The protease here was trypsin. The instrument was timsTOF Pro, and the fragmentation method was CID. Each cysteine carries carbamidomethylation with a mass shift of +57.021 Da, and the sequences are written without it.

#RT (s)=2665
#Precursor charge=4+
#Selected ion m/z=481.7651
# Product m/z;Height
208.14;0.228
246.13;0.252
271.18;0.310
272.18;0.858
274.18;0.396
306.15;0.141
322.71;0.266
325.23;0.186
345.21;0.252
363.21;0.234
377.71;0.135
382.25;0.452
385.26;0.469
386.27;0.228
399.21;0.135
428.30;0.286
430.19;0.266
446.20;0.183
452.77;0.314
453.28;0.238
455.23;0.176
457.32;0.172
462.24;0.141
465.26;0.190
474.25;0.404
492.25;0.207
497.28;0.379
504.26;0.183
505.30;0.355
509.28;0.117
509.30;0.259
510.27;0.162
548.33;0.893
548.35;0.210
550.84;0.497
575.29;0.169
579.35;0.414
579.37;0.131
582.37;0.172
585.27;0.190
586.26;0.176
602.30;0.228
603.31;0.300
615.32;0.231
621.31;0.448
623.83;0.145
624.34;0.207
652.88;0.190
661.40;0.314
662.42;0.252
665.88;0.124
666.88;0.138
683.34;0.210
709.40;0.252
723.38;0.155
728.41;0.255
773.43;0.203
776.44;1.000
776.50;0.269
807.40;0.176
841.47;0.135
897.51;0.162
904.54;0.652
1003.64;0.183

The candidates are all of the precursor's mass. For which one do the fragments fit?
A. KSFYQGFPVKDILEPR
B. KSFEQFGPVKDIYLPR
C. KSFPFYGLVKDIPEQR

KSFEQFGPVKDIYLPR, choice B. Matched b and y ions by option: 1 for A, 9 for B and 1 for C.

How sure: firm
Fragment assignments: 272.18 [y2], 325.23 [int(PVK)], 363.21 [b3], 382.25 [int(GPVK)], 385.26 [y3], 452.77 [y7++], 474.25 [b4-H2O], 492.25 [b4], 548.33 [y4], 550.84 [y9++], 602.30 [b5-H2O], 623.83 [b11-NH3++], 652.88 [y11++], 661.40 [y5], 776.44 [y6], 904.54 [y7]